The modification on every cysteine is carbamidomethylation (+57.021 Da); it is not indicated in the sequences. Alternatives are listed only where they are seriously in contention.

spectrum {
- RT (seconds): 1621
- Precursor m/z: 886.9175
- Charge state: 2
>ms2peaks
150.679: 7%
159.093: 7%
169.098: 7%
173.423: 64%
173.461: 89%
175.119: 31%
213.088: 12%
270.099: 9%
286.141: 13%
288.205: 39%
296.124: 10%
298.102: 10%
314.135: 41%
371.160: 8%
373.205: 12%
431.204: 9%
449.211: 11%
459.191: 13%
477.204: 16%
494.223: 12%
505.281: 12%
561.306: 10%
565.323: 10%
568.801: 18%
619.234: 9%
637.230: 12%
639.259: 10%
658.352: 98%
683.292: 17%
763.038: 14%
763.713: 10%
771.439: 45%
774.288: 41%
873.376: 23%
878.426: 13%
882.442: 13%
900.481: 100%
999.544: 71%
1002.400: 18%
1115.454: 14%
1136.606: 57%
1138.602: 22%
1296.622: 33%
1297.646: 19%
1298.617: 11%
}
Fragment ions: y1 +R at 175.119, y2 +L at 288.205, y5 +SGE at 561.306, y6 +P at 658.352, y7 +L at 771.439, y8 +E at 900.481, y9 +V at 999.544, y10 +H at 1136.606, y10++ at 568.801, y11 +C at 1296.622, b2 +[Delta:H(2)C(2)]-EG at 213.088, b3 +T at 314.135, b4 +Y at 477.204, b5 +C at 637.230, b6 +H at 774.288, b8 +VE at 1002.400, b3-H2O at 296.124, b4-H2O at 459.191, a3 at 286.141, PSGE internal at 371.160
Top hit: [Delta:H(2)C(2)]-EGTYCHVELPSGELR - fairly confident
Mods: an acetaldehyde adduct on the N-terminus
Explained intensity: 61%
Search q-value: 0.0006
Source protein: Large ribosomal subunit protein uL2 (rplB, Q8RIF8)
Protein's organism: Fusobacterium nucleatum
Measured neutral mass: 1771.820 Da

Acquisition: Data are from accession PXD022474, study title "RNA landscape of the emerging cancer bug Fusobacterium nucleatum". Sample source (organism): Fusobacterium nucleatum subsp. nucleatum ATCC 23726. Recorded for this sample: strain: ATCC 23726. Proteins were proteolysed with trypsin. The peptide ions were fragmented by HCD; the mass spectrometer was Orbitrap Fusion.